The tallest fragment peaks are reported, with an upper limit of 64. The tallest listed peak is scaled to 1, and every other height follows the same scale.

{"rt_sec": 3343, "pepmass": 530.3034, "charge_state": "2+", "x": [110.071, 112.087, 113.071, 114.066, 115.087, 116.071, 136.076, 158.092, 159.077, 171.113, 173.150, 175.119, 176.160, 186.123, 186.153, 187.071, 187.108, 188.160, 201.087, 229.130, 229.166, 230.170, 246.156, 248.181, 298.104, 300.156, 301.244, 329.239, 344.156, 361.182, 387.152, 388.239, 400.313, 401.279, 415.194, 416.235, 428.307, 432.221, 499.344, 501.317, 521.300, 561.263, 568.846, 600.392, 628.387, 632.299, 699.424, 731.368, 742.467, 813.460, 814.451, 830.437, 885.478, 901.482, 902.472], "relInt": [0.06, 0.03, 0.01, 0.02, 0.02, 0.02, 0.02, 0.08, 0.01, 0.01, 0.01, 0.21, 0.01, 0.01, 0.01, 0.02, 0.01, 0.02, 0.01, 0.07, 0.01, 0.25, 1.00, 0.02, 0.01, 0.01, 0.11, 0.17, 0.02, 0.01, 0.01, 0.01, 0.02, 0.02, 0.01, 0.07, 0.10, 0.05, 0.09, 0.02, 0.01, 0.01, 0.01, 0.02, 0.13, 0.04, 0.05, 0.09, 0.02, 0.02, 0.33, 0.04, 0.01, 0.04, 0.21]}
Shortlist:
- [TMT6plex]-VVAQ[Deamidated]ADAR - 99%
Mods: a TMT 6/10/11-plex tag on the N-terminus and deamidation on Q4; Calculated monoisotopic mass: 1058.5923 Da; Share of listed intensity explained: 80%; Backbone bonds with an ion: 7 of 7; Neutral mass: 1058.592 Da; Stretches of unproven order: none
Interpreted peaks: 175.119 is y(1) | 246.156 is y(2) | 361.182 is y(3) | 432.221 is y(4) | 561.263 is y(5) | 632.299 is y(6) | 731.368 is y(7) | 329.239 is b(1) | 428.307 is b(2) | 499.344 is b(3) | 628.387 is b(4) | 699.424 is b(5) | 814.451 is b(6) | 158.092 is y(1)-NH3 | 229.130 is y(2)-NH3 | 344.156 is y(3)-NH3 | 415.194 is y(4)-NH3 | 301.244 is a(1) | 400.313 is a(2) | 600.392 is a(4) | 521.300 is p-H2O²⁺ | 159.077 is int(AD-CO) | 171.113 is int(VA) | 187.071 is int(AD) | 201.087 is int(AQ[Deamidated]) | 300.156 is int(VAQ[Deamidated]) | 387.152 is int(AQ[Deamidated]AD) | 112.087 is imm(R-NH3) | 230.170 is tag ion

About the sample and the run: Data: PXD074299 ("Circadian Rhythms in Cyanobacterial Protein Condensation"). Biological source: Synechococcus elongatus PCC 7942 = FACHB-805. Sample conditions: strain: PCC 7942; time: dawn; extract: insoluble pellet fraction. The digest was prepared with trypsin. Mass spectrometer: Orbitrap Fusion Lumos. Fragmentation method: HCD.